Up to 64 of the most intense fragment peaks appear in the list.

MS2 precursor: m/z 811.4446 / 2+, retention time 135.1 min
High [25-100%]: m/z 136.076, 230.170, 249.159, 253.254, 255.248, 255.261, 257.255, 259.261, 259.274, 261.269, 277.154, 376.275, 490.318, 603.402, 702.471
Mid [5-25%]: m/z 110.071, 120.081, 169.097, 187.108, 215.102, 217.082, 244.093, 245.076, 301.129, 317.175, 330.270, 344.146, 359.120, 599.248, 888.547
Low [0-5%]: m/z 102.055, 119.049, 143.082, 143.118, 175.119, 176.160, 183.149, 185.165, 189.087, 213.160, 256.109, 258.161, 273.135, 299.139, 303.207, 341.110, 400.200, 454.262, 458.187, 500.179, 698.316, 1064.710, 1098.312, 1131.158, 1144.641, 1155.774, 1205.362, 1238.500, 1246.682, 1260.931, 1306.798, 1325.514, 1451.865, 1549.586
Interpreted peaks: {"y1+": 376.275, "y2+": 490.318, "y3+": 603.402, "y4+": 702.471, "y5+": 888.547, "b2+": 277.154, "a2+": 249.159, "int. DEN-H2O": 341.110, "int. VDE": 344.146, "int. DEN": 359.120, "int. NWV": 400.200, "int. VDEN": 458.187, "immonium E": 102.055, "immonium Y": 136.076, "intact tag": 230.170}
Likeliest peptide: YIVDENWVINK[TMT6plex]
P(correct): 99%
Formula: C73[13C]4H117N16[15N]O21
Error: +2.0 ppm
Share of listed intensity explained: 48%
Backbone bonds with an ion: 6 of 10
Taxon: Mytilus galloprovincialis
Precursor neutral mass: 1620.875 Da
Stretches of unproven order: Y1-I2, V3-N6

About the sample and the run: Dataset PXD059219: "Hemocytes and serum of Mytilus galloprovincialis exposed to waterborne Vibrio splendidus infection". In terms of species, the sample is from Mytilus galloprovincialis. Experimental condition: run type: fraction series; material: hemocytes; tmt mix: 5 control and 5 Vibrio splendidus infected pools; fraction: high pH fraction 5. The proteins had been digested by trypsin. The instrument used was LTQ Orbitrap Elite.